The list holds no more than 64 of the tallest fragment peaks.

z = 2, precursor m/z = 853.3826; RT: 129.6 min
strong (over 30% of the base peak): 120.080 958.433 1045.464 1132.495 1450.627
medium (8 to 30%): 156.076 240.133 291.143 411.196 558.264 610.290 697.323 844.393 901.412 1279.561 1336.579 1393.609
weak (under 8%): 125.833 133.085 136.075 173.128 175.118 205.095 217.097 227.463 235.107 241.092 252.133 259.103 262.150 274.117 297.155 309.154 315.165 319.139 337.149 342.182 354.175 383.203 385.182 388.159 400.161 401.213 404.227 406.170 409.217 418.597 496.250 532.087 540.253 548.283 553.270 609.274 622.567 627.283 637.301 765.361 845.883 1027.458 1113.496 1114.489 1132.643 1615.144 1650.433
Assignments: {"y1": 175.118, "y2": 262.150, "y3": 409.217, "y4": 496.250, "y5": 553.270, "y6": 610.290, "y7": 697.323, "y8": 844.393, "y9": 901.412, "y10": 958.433, "y11": 1045.464, "y12": 1132.495, "b3": 240.133, "b4": 297.155, "b5": 354.175, "b6": 411.196, "y11-H2O": 1027.458, "y12-H2O": 1114.489, "a6": 383.203, "int GF": 205.095, "int FS-H2O": 217.097, "int FS": 235.107, "immonium F": 120.080, "immonium Y": 136.075}
Proposed sequence: GS[-18.0106]LGGGYSSGGFSGGSFSR, 70%; else anything else, 30%

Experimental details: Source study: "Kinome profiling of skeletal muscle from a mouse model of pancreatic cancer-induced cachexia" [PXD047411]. The sample derives from Mus musculus. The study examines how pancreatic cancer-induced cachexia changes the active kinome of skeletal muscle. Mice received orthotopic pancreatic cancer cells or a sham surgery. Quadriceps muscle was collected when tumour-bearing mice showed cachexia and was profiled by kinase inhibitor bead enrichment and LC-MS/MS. The sample: strain: C57BL/6J; material: quadriceps muscle; extract: multiplexed kinase inhibitor bead enrichment. Digest: trypsin. Spectra were acquired by HCD fragmentation; the instrument was Q Exactive HF.